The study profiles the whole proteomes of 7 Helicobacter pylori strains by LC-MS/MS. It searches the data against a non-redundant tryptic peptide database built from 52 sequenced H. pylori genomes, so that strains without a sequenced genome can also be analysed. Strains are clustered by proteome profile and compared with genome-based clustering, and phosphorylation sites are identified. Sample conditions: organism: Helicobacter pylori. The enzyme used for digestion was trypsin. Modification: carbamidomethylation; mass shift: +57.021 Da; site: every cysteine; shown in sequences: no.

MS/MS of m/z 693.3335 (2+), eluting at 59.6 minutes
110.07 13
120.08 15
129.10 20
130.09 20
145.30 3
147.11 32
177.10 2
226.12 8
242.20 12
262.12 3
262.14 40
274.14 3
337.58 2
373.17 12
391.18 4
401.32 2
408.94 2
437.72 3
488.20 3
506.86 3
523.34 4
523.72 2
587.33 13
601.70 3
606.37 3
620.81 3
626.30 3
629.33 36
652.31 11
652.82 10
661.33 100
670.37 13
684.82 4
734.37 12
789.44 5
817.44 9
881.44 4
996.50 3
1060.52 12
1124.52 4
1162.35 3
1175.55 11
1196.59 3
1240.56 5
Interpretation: RIM(ox)GLM(ox)FNEDK (99%)
PTMs: oxidation on M3 and oxidation on M6
Monoisotopic mass: 1384.6479 Da
Error: +3.3 ppm
Intensity explained: 69%
Bonds covered: 6 of 10
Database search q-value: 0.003
From protein: Chaperone protein DnaK (dnaK, P55994)
Residues: 71-81
Neutral mass: 1384.652 Da
Order not shown by the fragments: R1-L5
Assigned peaks: 661.33: p-CH4SO++, 262.14: y2, 147.11: y1, 129.10: y1-H2O, 130.09: y1-NH3, 120.08: imm F, 587.33: b5, 670.37: b6-CH4SO, 734.37: b6, 373.17: y3-H2O, 242.20: a2, 1175.55: b10-CH4SO, 817.44: b7-CH4SO, 1124.52: b9, 881.44: b7, 391.18: y3, 684.82: p-NH3++, 488.20: y4-NH3